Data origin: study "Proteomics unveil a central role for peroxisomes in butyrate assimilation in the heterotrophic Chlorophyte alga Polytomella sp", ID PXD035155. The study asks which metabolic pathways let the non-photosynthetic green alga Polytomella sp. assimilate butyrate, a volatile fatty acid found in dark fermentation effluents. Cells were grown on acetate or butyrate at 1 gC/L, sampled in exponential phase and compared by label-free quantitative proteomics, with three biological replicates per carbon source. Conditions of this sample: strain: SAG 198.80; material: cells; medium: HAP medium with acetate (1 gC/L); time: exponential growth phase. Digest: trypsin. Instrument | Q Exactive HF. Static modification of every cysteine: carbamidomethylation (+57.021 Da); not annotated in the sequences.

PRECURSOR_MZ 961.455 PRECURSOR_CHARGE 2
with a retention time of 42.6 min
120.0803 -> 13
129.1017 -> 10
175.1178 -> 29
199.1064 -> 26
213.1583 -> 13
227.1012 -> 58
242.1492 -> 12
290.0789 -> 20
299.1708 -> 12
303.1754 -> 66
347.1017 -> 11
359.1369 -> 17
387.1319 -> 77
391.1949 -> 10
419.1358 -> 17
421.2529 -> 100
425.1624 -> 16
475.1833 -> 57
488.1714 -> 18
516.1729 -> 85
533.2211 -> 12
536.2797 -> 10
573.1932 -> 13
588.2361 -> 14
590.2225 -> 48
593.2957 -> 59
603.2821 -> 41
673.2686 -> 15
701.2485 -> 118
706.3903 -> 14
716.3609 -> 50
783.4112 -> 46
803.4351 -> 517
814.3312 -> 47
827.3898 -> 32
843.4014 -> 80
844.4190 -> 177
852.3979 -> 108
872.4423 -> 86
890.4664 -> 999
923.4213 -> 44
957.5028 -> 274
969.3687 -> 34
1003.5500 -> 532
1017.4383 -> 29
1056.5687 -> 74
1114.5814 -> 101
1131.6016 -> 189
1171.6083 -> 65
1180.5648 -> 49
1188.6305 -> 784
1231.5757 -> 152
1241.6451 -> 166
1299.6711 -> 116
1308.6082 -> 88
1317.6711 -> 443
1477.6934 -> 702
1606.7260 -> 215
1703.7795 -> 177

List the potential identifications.
FAPECEGQISPLGDFVR
Assignment confidence: 0.99

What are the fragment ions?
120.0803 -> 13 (imm F)
129.1017 -> 10 (n/a)
175.1178 -> 29 (y1)
199.1064 -> 26 (internal-PE-CO)
213.1583 -> 13 (n/a)
227.1012 -> 58 (internal-PE)
242.1492 -> 12 (internal-QI)
290.0789 -> 20 (internal-EC)
299.1708 -> 12 (internal-GQI)
303.1754 -> 66 (n/a)
347.1017 -> 11 (internal-CEG)
359.1369 -> 17 (n/a)
387.1319 -> 77 (internal-PEC)
391.1949 -> 10 (n/a)
419.1358 -> 17 (n/a)
421.2529 -> 100 (y3)
425.1624 -> 16 (n/a)
475.1833 -> 57 (n/a)
488.1714 -> 18 (n/a)
516.1729 -> 85 (internal-PECE)
533.2211 -> 12 (n/a)
536.2797 -> 10 (y4)
573.1932 -> 13 (internal-PECEG)
588.2361 -> 14 (n/a)
590.2225 -> 48 (n/a)
593.2957 -> 59 (y5)
603.2821 -> 41 (n/a)
673.2686 -> 15 (n/a)
701.2485 -> 118 (internal-PECEGQ)
706.3903 -> 14 (y6)
716.3609 -> 50 (n/a)
783.4112 -> 46 (n/a)
803.4351 -> 517 (y7)
814.3312 -> 47 (n/a)
827.3898 -> 32 (n/a)
843.4014 -> 80 (y15-H2O(2+))
844.4190 -> 177 (n/a)
852.3979 -> 108 (y15(2+))
872.4423 -> 86 (n/a)
890.4664 -> 999 (y8)
923.4213 -> 44 (n/a)
957.5028 -> 274 (n/a)
969.3687 -> 34 (n/a)
1003.5500 -> 532 (y9)
1017.4383 -> 29 (n/a)
1056.5687 -> 74 (n/a)
1114.5814 -> 101 (y10-NH3)
1131.6016 -> 189 (y10)
1171.6083 -> 65 (y11-NH3)
1180.5648 -> 49 (n/a)
1188.6305 -> 784 (y11)
1231.5757 -> 152 (n/a)
1241.6451 -> 166 (n/a)
1299.6711 -> 116 (y12-H2O)
1308.6082 -> 88 (n/a)
1317.6711 -> 443 (y12)
1477.6934 -> 702 (y13)
1606.7260 -> 215 (y14)
1703.7795 -> 177 (y15)

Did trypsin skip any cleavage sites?
Zero.